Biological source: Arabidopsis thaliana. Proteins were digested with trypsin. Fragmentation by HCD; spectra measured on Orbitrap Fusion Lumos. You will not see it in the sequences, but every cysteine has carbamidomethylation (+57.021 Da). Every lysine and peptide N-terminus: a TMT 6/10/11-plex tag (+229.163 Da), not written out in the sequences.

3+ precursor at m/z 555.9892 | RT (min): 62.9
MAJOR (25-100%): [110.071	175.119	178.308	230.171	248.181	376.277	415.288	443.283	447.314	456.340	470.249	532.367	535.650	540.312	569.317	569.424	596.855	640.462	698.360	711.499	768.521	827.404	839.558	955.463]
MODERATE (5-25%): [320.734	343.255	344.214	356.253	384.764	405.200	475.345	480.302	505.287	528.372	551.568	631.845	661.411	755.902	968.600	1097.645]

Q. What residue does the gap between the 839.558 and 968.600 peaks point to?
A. Between the peaks lies a gap of 129.042, matching glutamate (E), for which the residue mass is 129.043.

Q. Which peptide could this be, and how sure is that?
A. {"ILIAAGAEEVGTHR": "99%"}

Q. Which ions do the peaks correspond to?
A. 175.119 is y1+; 470.249 is y4+; 569.317 is y5+; 698.360 is y6+; 827.404 is y7+; 955.463 is y9+; 343.255 is b1+; 456.340 is b2+; 569.424 is b3+; 640.462 is b4+; 711.499 is b5+; 768.521 is b6+; 839.558 is b7+; 968.600 is b8+; 1097.645 is b9+; 405.200 is y7-H2O++; 110.071 is H immonium; 230.171 is whole tag